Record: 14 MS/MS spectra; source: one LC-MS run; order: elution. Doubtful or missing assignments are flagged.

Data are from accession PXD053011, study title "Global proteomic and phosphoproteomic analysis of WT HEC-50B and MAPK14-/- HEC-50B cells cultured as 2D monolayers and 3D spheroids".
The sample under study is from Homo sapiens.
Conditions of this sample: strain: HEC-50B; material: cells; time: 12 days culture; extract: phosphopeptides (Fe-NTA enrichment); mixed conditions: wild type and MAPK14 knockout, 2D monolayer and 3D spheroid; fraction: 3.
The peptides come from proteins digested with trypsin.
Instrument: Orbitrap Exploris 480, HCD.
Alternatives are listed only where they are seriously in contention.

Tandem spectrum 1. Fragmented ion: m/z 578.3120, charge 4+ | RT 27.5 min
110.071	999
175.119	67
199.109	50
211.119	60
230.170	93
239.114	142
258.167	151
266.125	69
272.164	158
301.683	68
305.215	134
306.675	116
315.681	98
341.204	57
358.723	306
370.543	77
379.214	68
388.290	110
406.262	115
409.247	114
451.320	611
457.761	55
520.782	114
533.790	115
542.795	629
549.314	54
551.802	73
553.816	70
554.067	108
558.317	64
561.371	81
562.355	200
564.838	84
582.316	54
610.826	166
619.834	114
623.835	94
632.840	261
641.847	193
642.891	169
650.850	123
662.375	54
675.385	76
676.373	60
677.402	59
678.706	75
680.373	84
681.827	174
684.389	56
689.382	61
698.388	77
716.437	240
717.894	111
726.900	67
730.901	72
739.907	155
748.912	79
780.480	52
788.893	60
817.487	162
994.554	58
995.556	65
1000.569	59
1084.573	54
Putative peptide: [TMTpro]-RTHSAGTS[Phospho]PTITHQK[TMTpro]
Confidence: 0.95
Fragment assignments:
110.071: imm. H
542.795: b8-H3PO4(2+)
451.320: y1
358.723: y3(2+)
716.437: y3
641.847: b10-H3PO4(2+)
681.827: b10-H2O(2+)
817.487: y4
239.114: TH internal
305.215: tag ion
409.247: y4(2+)
554.067: p-H3PO4(4+) M+1
564.838: y7(2+)
561.371: y2-H2O
748.912: b12-H3PO4(2+)
698.388: b11-H3PO4(2+)
553.816: p-H3PO4(4+)
266.125: HQ internal
788.893: b12-H2O(2+)
211.119: TH-CO internal
457.761: b6(2+)
1084.573: b8-H3PO4
199.109: PT internal

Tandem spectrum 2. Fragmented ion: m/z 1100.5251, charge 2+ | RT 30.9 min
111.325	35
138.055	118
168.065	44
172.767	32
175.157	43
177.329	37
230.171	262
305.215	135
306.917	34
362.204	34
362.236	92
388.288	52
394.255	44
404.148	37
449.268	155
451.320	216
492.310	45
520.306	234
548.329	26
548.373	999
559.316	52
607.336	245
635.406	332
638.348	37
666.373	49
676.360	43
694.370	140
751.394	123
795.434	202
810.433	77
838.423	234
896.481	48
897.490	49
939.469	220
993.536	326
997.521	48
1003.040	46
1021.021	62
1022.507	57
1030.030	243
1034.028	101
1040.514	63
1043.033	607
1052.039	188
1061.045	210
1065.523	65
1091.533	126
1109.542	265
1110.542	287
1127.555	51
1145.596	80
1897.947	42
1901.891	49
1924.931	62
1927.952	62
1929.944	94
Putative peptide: [TMTpro]-GSASSGSTTS[Phospho]PTC[Carbamidomethyl]SPK[TMTpro]
Confidence: 0.98
Fragment assignments:
548.373: y2
635.406: y3
993.536: y6
1110.542: b10-H3PO4 M+1
1109.542: b10-H3PO4
607.336: b4
838.423: b7
520.306: b3
939.469: b8
451.320: y1
795.434: y4
449.268: b2
694.370: b5
305.215: tag ion
751.394: b6
362.236: b1
810.433: a7
1040.514: b9
1022.507: b9-H2O
666.373: a5
897.490: y5 M+1
896.481: y5
492.310: a3
676.360: b5-H2O

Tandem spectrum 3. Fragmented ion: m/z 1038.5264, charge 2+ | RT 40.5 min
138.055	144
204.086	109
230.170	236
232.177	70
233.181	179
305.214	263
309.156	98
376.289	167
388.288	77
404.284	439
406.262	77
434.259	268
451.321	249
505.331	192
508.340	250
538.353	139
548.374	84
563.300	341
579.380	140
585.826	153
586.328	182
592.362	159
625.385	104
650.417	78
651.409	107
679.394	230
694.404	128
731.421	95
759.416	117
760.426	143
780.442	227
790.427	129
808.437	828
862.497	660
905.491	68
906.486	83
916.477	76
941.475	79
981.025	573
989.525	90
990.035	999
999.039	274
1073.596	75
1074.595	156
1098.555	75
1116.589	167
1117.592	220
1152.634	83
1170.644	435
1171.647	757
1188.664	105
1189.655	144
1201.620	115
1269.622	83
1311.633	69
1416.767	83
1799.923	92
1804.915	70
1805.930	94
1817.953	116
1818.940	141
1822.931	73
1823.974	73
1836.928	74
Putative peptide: [TMTpro]-VTSSEPPNPAS[Phospho]SSK[TMTpro]
Confidence: 0.95
Fragment assignments:
808.437: b5
862.497: y6-H3PO4
404.284: b1
1170.644: y9-H3PO4
305.214: tag ion
451.321: y1
679.394: b4
780.442: a5
1117.592: b8 M+1
505.331: b2
586.328: y9-H3PO4(2+) M+1
1116.589: b8
376.289: a1
592.362: b3
585.826: y9-H3PO4(2+)
538.353: y2
790.427: b5-H2O
694.404: y4-H3PO4
625.385: y3
309.156: PPN internal
1073.596: y8-H3PO4
905.491: b6

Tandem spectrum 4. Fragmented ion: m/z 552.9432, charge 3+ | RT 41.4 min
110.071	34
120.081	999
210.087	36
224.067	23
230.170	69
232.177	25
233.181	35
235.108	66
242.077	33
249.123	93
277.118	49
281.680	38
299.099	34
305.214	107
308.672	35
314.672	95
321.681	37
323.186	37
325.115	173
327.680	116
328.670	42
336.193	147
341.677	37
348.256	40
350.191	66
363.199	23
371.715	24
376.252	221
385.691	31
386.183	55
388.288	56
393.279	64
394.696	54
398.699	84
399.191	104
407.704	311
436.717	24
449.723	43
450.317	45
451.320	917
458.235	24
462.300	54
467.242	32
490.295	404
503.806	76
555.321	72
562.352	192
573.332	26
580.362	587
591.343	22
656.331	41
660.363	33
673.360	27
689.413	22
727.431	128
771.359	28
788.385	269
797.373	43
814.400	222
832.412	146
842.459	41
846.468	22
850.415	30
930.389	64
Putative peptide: [TMTpro]-ANTS[Phospho]GDFEK[TMTpro]
Confidence: 0.95
Fragment assignments:
120.081: imm. F
451.320: y1
580.362: y2
490.295: b2
376.252: b1
562.352: y2-H2O
832.412: b6-H3PO4
727.431: y3
305.214: tag ion
249.123: FE-CO internal
930.389: b6
462.300: a2
277.118: FE internal
842.459: y4
348.256: a1
281.680: y2-H2O(2+)
660.363: b4-H3PO4
573.332: b3-H2O
591.343: b3

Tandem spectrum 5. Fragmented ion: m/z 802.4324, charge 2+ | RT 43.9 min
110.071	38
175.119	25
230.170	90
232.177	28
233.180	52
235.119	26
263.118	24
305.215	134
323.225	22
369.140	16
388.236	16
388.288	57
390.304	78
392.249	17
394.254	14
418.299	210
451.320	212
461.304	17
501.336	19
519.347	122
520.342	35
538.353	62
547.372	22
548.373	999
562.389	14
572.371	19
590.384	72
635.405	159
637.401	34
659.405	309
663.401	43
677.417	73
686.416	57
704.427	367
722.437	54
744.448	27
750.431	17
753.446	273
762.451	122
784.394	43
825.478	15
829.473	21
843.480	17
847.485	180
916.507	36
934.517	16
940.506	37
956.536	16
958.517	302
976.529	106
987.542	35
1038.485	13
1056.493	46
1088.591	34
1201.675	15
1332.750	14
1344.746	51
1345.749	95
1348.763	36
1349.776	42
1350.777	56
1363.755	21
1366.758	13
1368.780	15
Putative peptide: [TMTpro]-LTAS[Phospho]PSDPK[TMTpro]
Confidence: 0.99
Fragment assignments:
548.373: y2
659.405: b4-H3PO4
958.517: b7-H3PO4
753.446: p-H3PO4(2+)
451.320: y1
418.299: b1
847.485: y5
305.215: tag ion
519.347: b2
390.304: a1
590.384: b3
1056.493: b7
663.401: y3
916.507: y6-H3PO4
987.542: y7-H3PO4
1088.591: y8-H3PO4
829.473: y5-H2O
501.336: b2-H2O
572.371: b3-H2O
750.431: y4
562.389: a3
1038.485: b7-H2O

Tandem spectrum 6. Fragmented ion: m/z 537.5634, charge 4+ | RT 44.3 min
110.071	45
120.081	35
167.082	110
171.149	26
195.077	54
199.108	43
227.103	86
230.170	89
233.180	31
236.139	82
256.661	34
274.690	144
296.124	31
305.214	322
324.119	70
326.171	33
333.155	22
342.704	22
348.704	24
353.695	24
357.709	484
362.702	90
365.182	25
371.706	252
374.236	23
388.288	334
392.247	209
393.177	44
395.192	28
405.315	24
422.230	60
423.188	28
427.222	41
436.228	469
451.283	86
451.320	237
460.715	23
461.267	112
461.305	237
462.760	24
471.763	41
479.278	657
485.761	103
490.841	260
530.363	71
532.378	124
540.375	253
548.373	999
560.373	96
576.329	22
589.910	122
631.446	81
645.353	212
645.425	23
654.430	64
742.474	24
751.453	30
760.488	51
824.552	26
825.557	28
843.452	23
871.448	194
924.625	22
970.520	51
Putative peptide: [TMTpro]-SSPS[Phospho]PEVVK[TMTpro]PK[TMTpro]
Confidence: 0.99
Fragment assignments:
548.373: y2
479.278: b2
305.214: tag ion
490.841: y3(2+)
540.375: y4(2+)
451.320: y1
645.353: b4-H3PO4
392.247: b1
871.448: b6-H3PO4
274.690: y2(2+)
532.378: VK[TMTpro] internal
589.910: y5(2+)
461.267: b2-H2O
451.283: a2
227.103: PE internal
631.446: VVK[TMTpro] internal
530.363: y2-H2O
654.430: y6(2+)
970.520: b7-H3PO4
760.488: EVVK[TMTpro] internal
199.108: PE-CO internal
326.171: PEV internal
751.453: b9-H3PO4(2+)
645.425: y6-H2O(2+)
576.329: b3

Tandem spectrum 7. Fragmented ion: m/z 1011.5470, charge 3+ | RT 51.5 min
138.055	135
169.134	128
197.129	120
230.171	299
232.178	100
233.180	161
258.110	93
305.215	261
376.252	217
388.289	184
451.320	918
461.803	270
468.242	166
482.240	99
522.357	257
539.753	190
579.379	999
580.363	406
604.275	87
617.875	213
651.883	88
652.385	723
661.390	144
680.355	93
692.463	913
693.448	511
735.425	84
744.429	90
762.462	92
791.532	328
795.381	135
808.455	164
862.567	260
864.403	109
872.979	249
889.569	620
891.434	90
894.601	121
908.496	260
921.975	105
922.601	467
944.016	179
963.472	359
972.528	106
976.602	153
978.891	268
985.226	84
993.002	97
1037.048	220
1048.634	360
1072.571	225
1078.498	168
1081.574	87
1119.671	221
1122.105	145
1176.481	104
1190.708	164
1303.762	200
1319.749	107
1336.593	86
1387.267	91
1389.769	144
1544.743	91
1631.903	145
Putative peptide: [TMTpro]-AGGK[TMTpro]PSQS[Phospho]PSQEAAGEAVLGAK[TMTpro]
Confidence: 0.95
Fragment assignments:
579.379: y3
451.320: y1
692.463: y4
652.385: b8-H3PO4(2+)
922.601: b4
1048.634: y8
791.532: y5
461.803: b4(2+)
978.891: p-H3PO4(3+)
305.215: tag ion
862.567: y6
908.496: b13-H3PO4(2+)
522.357: y2
872.979: b12-H3PO4(2+)
1072.571: b17-H3PO4(2+)
1119.671: y9
1037.048: b16-H3PO4(2+)
376.252: b1
617.875: b7(2+)
1303.762: b8-H3PO4
944.016: b14-H3PO4(2+)
1190.708: y10
808.455: b11-H3PO4(2+)
1631.903: y14
1122.105: b18-H3PO4(2+)
894.601: a4
1319.749: y11
972.528: b15-H3PO4(2+)
921.975: b12(2+)
993.002: b14(2+)
258.110: QE internal
891.434: y15-NH3(2+)
744.429: b10-H3PO4(2+)

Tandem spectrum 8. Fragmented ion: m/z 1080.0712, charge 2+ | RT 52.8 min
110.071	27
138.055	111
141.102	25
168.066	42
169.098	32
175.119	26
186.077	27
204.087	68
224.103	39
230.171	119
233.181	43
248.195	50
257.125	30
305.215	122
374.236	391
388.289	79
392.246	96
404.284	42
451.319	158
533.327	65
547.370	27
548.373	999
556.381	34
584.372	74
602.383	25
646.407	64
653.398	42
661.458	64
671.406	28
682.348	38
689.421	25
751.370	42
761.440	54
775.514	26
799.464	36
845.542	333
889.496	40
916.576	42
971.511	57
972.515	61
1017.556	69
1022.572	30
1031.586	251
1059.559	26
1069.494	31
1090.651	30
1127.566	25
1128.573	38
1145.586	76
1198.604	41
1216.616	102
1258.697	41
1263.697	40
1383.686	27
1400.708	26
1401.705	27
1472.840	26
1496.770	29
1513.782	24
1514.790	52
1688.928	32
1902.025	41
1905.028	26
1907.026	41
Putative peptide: [TMTpro]-S[Phospho]PLSQGDSSAPSLPK[TMTpro]
Confidence: 0.95
Fragment assignments:
548.373: y2
845.542: y5
451.319: y1
305.215: tag ion
1216.616: b10-H3PO4
1145.586: b9-H3PO4
584.372: b3-H3PO4
661.458: y3
972.515: b7-H3PO4 M+1
971.511: b7-H3PO4
751.370: b4-H2O
916.576: y6
682.348: b3
799.464: b5-H3PO4
169.098: AP internal
1069.494: b7
1090.651: y8
671.406: b4-H3PO4
1401.705: b12-H3PO4 M+1
1400.708: b12-H3PO4
141.102: AP-CO internal
1513.782: b13-H3PO4

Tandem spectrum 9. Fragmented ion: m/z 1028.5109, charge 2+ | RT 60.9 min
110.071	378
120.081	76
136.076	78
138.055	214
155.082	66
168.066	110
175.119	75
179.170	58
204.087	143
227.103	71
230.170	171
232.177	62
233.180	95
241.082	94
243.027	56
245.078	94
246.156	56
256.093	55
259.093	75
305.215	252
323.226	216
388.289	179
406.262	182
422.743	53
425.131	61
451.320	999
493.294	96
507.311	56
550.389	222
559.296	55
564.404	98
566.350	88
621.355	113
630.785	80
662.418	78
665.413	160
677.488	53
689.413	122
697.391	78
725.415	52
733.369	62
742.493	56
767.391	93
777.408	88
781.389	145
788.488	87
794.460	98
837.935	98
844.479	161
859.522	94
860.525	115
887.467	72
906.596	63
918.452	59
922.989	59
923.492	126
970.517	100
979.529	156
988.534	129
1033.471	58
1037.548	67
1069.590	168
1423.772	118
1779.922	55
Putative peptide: [TMTpro]-TTNS[Phospho]SLEEIMDK[TMTpro]
Confidence: 0.60
Could also be: [TMTpro]-TTNSS[Phospho]LEEIMDK[TMTpro] (confidence 0.35)
The peaks do not settle the modification site.
Fragment assignments (first sequence):
451.320: y1
305.215: tag ion
406.262: b1
979.529: p-H3PO4(2+)
621.355: b3
777.408: b5-H3PO4
566.350: y2
697.391: y3
507.311: b2

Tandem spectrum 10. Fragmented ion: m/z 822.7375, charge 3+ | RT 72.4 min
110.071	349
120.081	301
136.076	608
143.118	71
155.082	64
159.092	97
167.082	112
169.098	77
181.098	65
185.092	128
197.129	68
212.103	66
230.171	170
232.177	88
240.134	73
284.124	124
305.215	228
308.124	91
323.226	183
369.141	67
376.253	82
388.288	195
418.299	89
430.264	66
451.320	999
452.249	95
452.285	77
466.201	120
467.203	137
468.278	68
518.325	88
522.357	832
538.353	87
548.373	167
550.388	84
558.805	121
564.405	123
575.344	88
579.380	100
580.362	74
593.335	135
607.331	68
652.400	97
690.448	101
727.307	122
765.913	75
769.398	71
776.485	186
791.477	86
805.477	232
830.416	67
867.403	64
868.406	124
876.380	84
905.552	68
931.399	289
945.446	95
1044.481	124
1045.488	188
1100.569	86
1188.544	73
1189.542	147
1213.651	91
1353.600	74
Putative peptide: [TMTpro]-M[Oxidation]C[Carbamidomethyl]DFGISGYLVDS[Phospho]VAK[TMTpro]
Confidence: 0.98
Fragment assignments:
451.320: y1
522.357: y2
136.076: imm. Y
120.081: imm. F
931.399: b5
805.477: y5-H3PO4
305.215: tag ion
1044.481: b6
727.307: b3
690.448: y4-H3PO4
452.249: b1
308.124: SGY internal
1188.544: b8
867.403: b5-CH4SO

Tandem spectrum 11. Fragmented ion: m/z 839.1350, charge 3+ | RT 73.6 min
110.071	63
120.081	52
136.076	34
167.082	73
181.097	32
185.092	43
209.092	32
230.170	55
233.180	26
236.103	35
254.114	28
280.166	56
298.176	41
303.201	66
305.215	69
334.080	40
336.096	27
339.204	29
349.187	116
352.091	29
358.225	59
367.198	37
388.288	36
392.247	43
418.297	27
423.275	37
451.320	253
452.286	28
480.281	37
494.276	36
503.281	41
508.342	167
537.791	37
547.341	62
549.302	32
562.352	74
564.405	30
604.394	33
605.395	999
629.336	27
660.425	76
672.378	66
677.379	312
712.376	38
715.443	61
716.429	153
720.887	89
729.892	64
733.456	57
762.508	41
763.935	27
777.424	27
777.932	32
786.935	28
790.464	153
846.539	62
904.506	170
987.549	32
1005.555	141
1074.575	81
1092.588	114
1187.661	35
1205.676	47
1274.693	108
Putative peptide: [TMTpro]-SGLDLNTSLS[Phospho]PSLLQPGK[TMTpro]
Confidence: 0.75
Could also be: [TMTpro]-SGLDLNTSLSPS[Phospho]LLQPGK[TMTpro] (confidence 0.15)
The peaks do not settle the modification site.
Fragment assignments (first sequence):
605.395: y3
677.379: b4
451.320: y1
904.506: b6
508.342: y2
716.429: y4-NH3
790.464: b5
1005.555: b7
1092.588: b8
1274.693: b10-H3PO4
1074.575: b8-H2O
562.352: b3
167.082: PS-H2O internal
305.215: tag ion
303.201: y3(2+)
846.539: y5
715.443: y4-H2O
733.456: y4
280.166: PSL-H2O internal
1205.676: b9
185.092: PS internal
392.247: b1
298.176: PSL internal
334.080: S[Phospho]PS-H2O internal
1187.661: b9-H2O
987.549: b7-H2O
352.091: S[Phospho]PS internal
339.204: LQP internal
452.286: LLQP internal

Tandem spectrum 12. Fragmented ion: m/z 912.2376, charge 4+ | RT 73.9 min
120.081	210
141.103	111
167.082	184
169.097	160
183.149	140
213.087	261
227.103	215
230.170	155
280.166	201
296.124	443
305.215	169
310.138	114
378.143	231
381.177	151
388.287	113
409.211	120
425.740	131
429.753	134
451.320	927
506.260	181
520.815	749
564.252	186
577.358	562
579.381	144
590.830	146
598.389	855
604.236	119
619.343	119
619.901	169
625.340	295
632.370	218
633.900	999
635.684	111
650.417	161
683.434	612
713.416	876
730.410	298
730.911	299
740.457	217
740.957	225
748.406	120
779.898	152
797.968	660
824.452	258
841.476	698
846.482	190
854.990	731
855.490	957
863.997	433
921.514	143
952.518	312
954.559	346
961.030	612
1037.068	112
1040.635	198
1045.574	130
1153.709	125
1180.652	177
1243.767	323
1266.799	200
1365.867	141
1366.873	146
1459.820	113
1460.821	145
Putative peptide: [TMTpro]-SK[TMTpro]TDLLVNDNPDPAPLS[Phospho]PELQDFK[TMTpro]
Confidence: 0.99
Fragment assignments:
633.900: b6(2+)
855.490: b10(2+) M+1
451.320: y1
713.416: y3
598.389: y2
520.815: b4(2+)
854.990: b10(2+)
841.476: y4
797.968: b9(2+)
683.434: b7(2+)
961.030: b12(2+)
577.358: b5(2+)
954.559: y5
952.518: b12-NH3(2+)
730.911: y10-H3PO4(2+) M+1
730.410: y10-H3PO4(2+)
625.340: y8-H3PO4(2+)
213.087: PD internal
824.452: y4-NH3
378.143: PLS[Phospho] internal
740.957: b8(2+) M+1
740.457: b8(2+)
227.103: PE internal
120.081: imm. F
1266.799: b6
846.482: b10-NH3(2+)
1180.652: y7
305.215: tag ion
169.097: PA internal
381.177: PDPA internal
1366.873: b7 M+1
590.830: y7(2+)
1460.821: y10-H3PO4 M+1
1365.867: b7
1153.709: b5
604.236: PLS[Phospho]PE internal
310.138: PDP internal
1459.820: y10-H3PO4
141.103: PA-CO internal

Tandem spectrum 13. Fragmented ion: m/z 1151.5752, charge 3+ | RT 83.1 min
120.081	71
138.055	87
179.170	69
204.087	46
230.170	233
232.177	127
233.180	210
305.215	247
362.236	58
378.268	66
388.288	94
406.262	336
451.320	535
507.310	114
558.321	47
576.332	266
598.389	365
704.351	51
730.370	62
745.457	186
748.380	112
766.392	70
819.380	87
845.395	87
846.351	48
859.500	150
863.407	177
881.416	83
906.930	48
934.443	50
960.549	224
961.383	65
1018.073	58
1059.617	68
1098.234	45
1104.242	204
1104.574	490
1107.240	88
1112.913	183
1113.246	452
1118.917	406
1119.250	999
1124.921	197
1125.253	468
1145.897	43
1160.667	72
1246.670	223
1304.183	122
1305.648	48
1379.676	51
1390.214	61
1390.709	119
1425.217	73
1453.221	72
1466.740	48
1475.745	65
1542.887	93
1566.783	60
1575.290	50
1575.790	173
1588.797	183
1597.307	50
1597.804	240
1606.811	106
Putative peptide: [TMTpro]-TTS[Phospho]GDDAC[Carbamidomethyl]NLTSFRPATLTVTNFFK[TMTpro]
Confidence: 0.98
Fragment assignments:
1119.250: p-H3PO4(3+) M+1
451.320: y1
1118.917: p-H3PO4(3+)
598.389: y2
406.262: b1
576.332: b3-H3PO4
305.215: tag ion
960.549: y5
1246.670: y19(2+)
745.457: y3
863.407: b6-H3PO4
859.500: y4
1304.183: y20(2+)
1390.709: y22(2+) M+1
507.310: b2
748.380: b5-H3PO4
1542.887: y11
1160.667: y7
120.081: imm. F
1059.617: y6
378.268: a1
961.383: b6
1390.214: y22(2+)
934.443: b7-H3PO4
906.930: b14-H3PO4(2+)
846.351: b5
1305.648: b22-H3PO4(2+)
1145.897: p-NH3(3+)

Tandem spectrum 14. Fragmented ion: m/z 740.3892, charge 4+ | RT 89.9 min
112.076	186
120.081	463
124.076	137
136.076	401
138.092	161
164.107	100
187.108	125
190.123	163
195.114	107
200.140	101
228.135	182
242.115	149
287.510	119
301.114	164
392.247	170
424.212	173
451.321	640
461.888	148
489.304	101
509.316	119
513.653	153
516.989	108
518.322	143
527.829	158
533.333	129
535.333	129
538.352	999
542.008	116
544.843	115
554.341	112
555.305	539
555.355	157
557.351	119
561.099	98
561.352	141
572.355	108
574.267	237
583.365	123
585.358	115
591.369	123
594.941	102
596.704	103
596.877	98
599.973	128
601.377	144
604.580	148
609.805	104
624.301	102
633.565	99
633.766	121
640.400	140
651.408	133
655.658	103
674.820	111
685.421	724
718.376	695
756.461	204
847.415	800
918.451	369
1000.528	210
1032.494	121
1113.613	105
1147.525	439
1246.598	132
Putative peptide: [TMTpro]-SYYEANDVTSAINIIDEAFSK[TMTpro]
Confidence: 0.99
Fragment assignments:
538.352: y2
847.415: b4
685.421: y3
718.376: b3
451.321: y1
555.305: b2
120.081: imm. F
1147.525: b7
136.076: imm. Y
918.451: b5
1000.528: y6
756.461: y4
228.135: IN internal
392.247: b1
301.114: AND internal
1246.598: b8
1032.494: b6
1113.613: y7
200.140: IN-CO internal